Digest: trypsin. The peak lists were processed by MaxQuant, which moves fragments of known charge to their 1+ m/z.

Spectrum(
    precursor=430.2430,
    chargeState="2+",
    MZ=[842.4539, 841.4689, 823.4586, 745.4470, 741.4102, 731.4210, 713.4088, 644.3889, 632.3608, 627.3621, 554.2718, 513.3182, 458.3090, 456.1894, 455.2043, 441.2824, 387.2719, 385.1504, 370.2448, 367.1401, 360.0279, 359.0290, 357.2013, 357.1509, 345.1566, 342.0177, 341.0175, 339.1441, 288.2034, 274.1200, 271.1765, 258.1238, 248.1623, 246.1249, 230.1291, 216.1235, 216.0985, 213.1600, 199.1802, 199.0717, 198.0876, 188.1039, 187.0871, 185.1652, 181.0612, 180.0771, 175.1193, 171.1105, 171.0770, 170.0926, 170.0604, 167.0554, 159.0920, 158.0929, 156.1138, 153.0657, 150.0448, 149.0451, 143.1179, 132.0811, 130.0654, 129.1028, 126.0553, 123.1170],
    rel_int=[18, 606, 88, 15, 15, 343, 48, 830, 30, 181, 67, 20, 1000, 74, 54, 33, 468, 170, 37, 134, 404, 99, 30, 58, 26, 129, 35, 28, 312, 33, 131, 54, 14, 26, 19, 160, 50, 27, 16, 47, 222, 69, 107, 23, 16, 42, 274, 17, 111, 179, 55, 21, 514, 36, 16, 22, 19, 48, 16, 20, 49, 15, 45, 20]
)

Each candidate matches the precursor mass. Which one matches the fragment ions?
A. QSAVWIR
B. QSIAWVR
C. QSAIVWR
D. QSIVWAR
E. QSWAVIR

E fits best.

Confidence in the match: 99%
Peak labels: 458.3090 (y4), 644.3889 (y5), 159.0920 (imm. W), 387.2719 (y3), 731.4210 (y6), 288.2034 (y2), 175.1193 (y1), 198.0876 (b2-H2O), 627.3621 (y5-NH3), 385.1504 (b3-NH3), 271.1765 (y2-NH3), 456.1894 (b4-NH3), 188.1039 (a2), 554.2718 (b5-H2O), 455.2043 (b4-H2O), 258.1238 (int WA), 216.0985 (b2), 713.4088 (y6-H2O), 199.0717 (b2-NH3), 370.2448 (y3-NH3), 158.0929 (y1-NH3), 274.1200 (int SW), 441.2824 (y4-NH3), 213.1600 (int VI), 345.1566 (int SWA), 246.1249 (int SW-CO), 185.1652 (int VI-CO), 230.1291 (int WA-CO)